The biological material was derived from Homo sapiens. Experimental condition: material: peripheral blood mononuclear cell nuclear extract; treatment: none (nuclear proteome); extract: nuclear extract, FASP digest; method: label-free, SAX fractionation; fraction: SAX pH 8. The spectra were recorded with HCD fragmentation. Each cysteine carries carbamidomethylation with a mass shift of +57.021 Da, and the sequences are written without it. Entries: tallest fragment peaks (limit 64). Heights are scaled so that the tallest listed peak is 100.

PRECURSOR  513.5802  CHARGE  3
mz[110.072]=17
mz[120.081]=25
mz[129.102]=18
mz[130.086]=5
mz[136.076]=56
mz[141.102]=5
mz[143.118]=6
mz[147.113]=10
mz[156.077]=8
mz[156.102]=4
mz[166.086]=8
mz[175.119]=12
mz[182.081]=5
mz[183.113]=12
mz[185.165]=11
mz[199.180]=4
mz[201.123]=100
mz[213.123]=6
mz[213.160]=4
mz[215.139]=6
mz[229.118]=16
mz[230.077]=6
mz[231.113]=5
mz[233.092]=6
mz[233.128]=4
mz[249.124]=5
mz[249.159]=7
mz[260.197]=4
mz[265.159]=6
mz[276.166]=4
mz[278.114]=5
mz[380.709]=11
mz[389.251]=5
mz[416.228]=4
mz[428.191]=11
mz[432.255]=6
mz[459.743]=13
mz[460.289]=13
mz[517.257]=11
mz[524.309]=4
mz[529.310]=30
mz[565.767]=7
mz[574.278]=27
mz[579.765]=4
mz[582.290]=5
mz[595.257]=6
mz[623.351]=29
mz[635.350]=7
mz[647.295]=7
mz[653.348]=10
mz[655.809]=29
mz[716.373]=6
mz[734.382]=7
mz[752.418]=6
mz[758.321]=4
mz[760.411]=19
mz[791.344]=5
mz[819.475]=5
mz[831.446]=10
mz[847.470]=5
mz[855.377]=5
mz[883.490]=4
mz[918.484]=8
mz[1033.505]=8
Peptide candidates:
- DLYNDSAHYALTR (confidence 0.99)
PTMs: none
Elemental formula: C67H99N19O23
Matched intensity: 59%
Bonds covered: 11 of 12
Source protein: Cytoplasmic FMR1-interacting protein 1 (CYFIP1, Q7L576)
Position in protein: 669-681
Species: Homo sapiens
Observed mass: 1537.719 Da
Stretches of unproven order: D1-L2
Peak identities: 175.119 (y1 +R) | 276.166 (y2 +T) | 389.251 (y3 +L) | 460.289 (y4 +A) | 623.351 (y5 +Y) | 760.411 (y6 +H) | 380.709 (y6^2) | 831.446 (y7 +A) | 416.228 (y7^2) | 918.484 (y8 +S) | 459.743 (y8^2) | 1033.505 (y9 +D) | 517.257 (y9^2) | 574.278 (y10^2 +N) | 655.809 (y11^2 +Y) | 229.118 (b2 +DL) | 565.767 (y10-NH3^2) | 647.295 (y11-NH3^2) | 201.123 (a2) | 215.139 (int LT) | 230.077 (int ND) | 278.114 (int YN) | 110.072 (imm(H)) | 136.076 (imm(Y))